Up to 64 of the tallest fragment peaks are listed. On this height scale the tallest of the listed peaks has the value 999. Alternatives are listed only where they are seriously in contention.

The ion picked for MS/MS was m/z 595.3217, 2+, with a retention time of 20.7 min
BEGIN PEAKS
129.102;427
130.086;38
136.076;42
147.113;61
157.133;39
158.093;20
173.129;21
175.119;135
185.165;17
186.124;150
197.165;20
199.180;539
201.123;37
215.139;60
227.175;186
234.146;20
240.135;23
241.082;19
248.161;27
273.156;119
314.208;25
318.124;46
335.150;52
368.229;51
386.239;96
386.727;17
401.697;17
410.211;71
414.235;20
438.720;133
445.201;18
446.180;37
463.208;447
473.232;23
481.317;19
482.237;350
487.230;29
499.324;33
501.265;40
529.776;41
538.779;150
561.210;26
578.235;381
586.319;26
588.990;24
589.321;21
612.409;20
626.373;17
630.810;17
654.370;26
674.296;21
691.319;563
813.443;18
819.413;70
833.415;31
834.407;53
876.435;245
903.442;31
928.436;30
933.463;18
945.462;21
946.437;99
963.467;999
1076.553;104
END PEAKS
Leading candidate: ILSGKIDQC(cam)R - 99%
Modified residues: carbamidomethylation on C9
Theoretical neutral mass: 1188.6285 Da
Share of listed intensity explained: 81%
Cleavages seen: 9 of 9
Protein: SUMO-activating enzyme subunit 2 (UBA2, Q9UBT2)
Residues: 405-414
Identified fragments: y1 +R = 175.119 | y2 +C(cam) = 335.150 | y3 +Q = 463.208 | y4 +D = 578.235 | y5 +I = 691.319 | y6 +K = 819.413 | y6²⁺ = 410.211 | y7 +G = 876.435 | y7²⁺ = 438.720 | y8 +S = 963.467 | y8²⁺ = 482.237 | y9 +L = 1076.553 | y9²⁺ = 538.779 | b2 +IL = 227.175 | b3 +S = 314.208 | b5 +GK = 499.324 | b6 +I = 612.409 | y1-NH3 = 158.093 | y2-NH3 = 318.124 | y3-NH3 = 446.180 | y4-NH3 = 561.210 | y5-NH3 = 674.296 | y6-NH3²⁺ = 401.697 | y8-H2O = 945.462 | y8-NH3 = 946.437 | y8-H2O²⁺ = 473.232 | y9-H2O²⁺ = 529.776 | b5-H2O = 481.317 | a2 = 199.180 | p-H2O²⁺ = 586.319 | int(LS-CO) = 173.129 | int(GK) = 186.124 | int(LS) = 201.123 | int(SGK) = 273.156 | int(LSGK) = 386.239 | int(GKID) = 414.235

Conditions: Sample: Homo sapiens. Sample conditions: clinical group: histologically normal; time: fetal; material: ovary; extract: basic reversed-phase peptide fractionation; method: basic reversed-phase fractionation, LTQ Orbitrap Elite; fraction: 12. The proteins were cleaved with trypsin. Note that fragmentation was by HCD.